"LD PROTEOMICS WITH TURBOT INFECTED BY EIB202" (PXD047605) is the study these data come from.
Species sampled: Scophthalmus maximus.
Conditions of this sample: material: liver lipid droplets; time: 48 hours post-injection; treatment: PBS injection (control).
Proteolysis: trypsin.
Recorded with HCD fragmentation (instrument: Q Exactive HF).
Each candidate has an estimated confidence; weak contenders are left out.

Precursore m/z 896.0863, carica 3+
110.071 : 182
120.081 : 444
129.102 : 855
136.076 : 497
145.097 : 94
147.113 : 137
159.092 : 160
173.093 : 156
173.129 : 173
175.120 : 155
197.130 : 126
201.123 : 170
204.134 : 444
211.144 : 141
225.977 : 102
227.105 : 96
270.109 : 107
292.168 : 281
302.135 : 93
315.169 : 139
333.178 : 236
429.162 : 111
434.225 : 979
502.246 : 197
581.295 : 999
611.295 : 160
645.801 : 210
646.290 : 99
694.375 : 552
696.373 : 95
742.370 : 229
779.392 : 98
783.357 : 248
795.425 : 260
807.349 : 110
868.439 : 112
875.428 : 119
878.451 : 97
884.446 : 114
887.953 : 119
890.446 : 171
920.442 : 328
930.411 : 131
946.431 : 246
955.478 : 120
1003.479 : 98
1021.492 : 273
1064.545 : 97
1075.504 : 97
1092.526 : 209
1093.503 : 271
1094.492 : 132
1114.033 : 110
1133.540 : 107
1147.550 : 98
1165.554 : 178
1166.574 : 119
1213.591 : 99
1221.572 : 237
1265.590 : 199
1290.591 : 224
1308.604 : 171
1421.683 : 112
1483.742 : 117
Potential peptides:
  YKPESDSITAESITAFC[Trioxidation]TLFTEGK	highly likely, 90%
Mods: trioxidation on C17
Elemental formula: C117H180N26O44S
Precursor error: +0.1 ppm
Bond coverage: 17 of 23
Fragment assignments:
110.071 : 182 "unassigned"
120.081 : 444 "F immonium"
129.102 : 855 "y1-H2O"
136.076 : 497 "Y immonium"
145.097 : 94 "internal-TA-CO"
147.113 : 137 "y1"
159.092 : 160 "unassigned"
173.093 : 156 "internal-TA"
173.129 : 173 "internal-SI-CO"
175.120 : 155 "unassigned"
197.130 : 126 "unassigned"
201.123 : 170 "internal-SI"
204.134 : 444 "y2"
211.144 : 141 "unassigned"
225.977 : 102 "unassigned"
227.105 : 96 "internal-PE"
270.109 : 107 "unassigned"
292.168 : 281 "b2"
302.135 : 93 "internal-TAE"
315.169 : 139 "y3-H2O"
333.178 : 236 "y3"
429.162 : 111 "internal-PESD"
434.225 : 979 "y4"
502.246 : 197 "b9-H2O 2+"
581.295 : 999 "y5"
611.295 : 160 "b11 2+"
645.801 : 210 "b12-H2O 2+"
646.290 : 99 "b12-NH3 2+"
694.375 : 552 "y6"
696.373 : 95 "unassigned"
742.370 : 229 "unassigned"
779.392 : 98 "unassigned"
783.357 : 248 "unassigned"
795.425 : 260 "y7"
807.349 : 110 "b7"
868.439 : 112 "unassigned"
875.428 : 119 "unassigned"
878.451 : 97 "unassigned"
884.446 : 114 "unassigned"
887.953 : 119 "unassigned"
890.446 : 171 "unassigned"
920.442 : 328 "b8"
930.411 : 131 "unassigned"
946.431 : 246 "y8"
955.478 : 120 "unassigned"
1003.479 : 98 "b9-H2O"
1021.492 : 273 "b9"
1064.545 : 97 "unassigned"
1075.504 : 97 "b10-NH3"
1092.526 : 209 "b10"
1093.503 : 271 "y9"
1094.492 : 132 "unassigned"
1114.033 : 110 "unassigned"
1133.540 : 107 "unassigned"
1147.550 : 98 "unassigned"
1165.554 : 178 "unassigned"
1166.574 : 119 "unassigned"
1213.591 : 99 "unassigned"
1221.572 : 237 "b11"
1265.590 : 199 "y11"
1290.591 : 224 "b12-H2O"
1308.604 : 171 "b12"
1421.683 : 112 "b13"
1483.742 : 117 "unassigned"